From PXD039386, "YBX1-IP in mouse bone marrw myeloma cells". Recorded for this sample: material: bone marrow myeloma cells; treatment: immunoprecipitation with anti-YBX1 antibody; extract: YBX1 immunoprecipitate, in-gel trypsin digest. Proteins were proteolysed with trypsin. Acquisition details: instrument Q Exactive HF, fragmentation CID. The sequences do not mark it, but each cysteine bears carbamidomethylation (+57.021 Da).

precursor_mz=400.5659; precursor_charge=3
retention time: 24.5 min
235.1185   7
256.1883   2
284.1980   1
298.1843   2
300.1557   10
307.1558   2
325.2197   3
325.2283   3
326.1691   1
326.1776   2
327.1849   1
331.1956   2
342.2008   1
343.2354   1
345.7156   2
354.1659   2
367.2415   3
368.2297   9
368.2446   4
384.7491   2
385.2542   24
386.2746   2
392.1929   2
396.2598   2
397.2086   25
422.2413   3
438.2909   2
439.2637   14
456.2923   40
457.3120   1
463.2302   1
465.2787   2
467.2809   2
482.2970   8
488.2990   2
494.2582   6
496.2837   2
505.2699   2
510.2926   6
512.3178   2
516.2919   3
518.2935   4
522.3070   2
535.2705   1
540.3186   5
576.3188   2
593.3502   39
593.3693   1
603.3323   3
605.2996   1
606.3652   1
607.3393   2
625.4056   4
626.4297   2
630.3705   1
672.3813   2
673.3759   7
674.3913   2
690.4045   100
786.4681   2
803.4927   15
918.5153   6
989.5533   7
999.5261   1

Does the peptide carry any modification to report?
None.

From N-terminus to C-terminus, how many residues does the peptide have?
Residue count: 11.

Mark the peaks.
{"385.2542": "y3 +PIR", "456.2923": "y4 +A", "593.3502": "y5 +H", "690.4045": "y6 +P", "803.4927": "y7 +I", "918.5153": "y8 +D", "989.5533": "y9 +A", "397.2086": "b4", "510.2926": "b5 +I", "607.3393": "b6 +P", "368.2297": "y3-NH3", "439.2637": "y4-NH3", "673.3759": "y6-NH3", "786.4681": "y7-NH3", "482.2970": "a5", "235.1185": "int(PH)", "300.1557": "int(LAD)", "326.1691": "int(DIP)", "463.2302": "int(DIPH)", "516.2919": "int(PHAPI)"}

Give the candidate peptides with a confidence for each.
  PLADIPHAPIR 99%

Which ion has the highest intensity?
The annotation at m/z 690.4045 is y6, which stands for the last 6 residues (PHAPIR), charge 1+.

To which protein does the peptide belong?
Dual specificity protein phosphatase 14 (Dusp14, Q9JLY7), residues 77 to 87.

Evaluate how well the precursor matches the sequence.
Since the calculated m/z is 400.5680, the error works out to -5.3 ppm.